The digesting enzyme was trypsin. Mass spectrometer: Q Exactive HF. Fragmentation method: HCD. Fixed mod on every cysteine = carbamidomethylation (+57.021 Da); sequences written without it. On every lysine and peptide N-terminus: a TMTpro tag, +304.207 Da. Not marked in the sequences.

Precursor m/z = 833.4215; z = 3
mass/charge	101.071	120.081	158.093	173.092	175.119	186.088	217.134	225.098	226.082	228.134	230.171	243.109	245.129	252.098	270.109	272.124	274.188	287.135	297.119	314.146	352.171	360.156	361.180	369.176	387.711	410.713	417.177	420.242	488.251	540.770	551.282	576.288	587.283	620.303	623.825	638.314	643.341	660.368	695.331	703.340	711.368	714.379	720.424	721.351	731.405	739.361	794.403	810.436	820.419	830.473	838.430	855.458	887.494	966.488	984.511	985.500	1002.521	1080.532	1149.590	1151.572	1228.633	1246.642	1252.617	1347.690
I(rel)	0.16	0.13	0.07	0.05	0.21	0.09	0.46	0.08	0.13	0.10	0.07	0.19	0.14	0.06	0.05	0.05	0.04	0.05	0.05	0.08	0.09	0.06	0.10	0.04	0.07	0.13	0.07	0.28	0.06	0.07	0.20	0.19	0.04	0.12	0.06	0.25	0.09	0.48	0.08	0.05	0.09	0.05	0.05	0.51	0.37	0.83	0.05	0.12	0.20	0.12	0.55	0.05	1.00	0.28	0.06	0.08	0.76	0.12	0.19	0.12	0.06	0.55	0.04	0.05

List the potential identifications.
1) DMSTVQNATPFN(+0.98)GVAPSTTVR (prob. 0.99)

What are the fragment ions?
y1 = 175.119 | y2 = 274.188 | y6 = 660.368 | y7 = 731.405 | y8 = 830.473 | y9 = 887.494 | y10 = 1002.521 | y11 = 1149.590 | y12 = 1246.642 | y12++ = 623.825 | y13 = 1347.690 | b1 = 420.242 | b2 = 551.282 | b3 = 638.314 | b4 = 739.361 | b5 = 838.430 | b6 = 966.488 | b7 = 1080.532 | b8 = 1151.572 | b9 = 1252.617 | y1-NH3 = 158.093 | y6-NH3 = 643.341 | y7-NH3 = 714.379 | y10-H2O = 984.511 | y10-NH3 = 985.500 | y12-H2O = 1228.633 | b3-H2O = 620.303 | b4-H2O = 721.351 | b5-H2O = 820.419 | a4 = 711.368 | a5 = 810.436 | int. AT = 173.092 | int. NA = 186.088 | int. PF-CO = 217.134 | int. VQ = 228.134 | int. QN = 243.109 | int. PF = 245.129 | int. N(+0.98)GV = 272.124 | int. NAT = 287.135 | int. QNA = 314.146 | int. PFN(+0.98) = 360.156 | int. PFN(+0.98)G = 417.177 | int. PFN(+0.98)GVA = 587.283 | imm. Q = 101.071 | imm. F = 120.081

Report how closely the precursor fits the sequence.
The computed m/z is 833.4221; the error is therefore -0.7 ppm.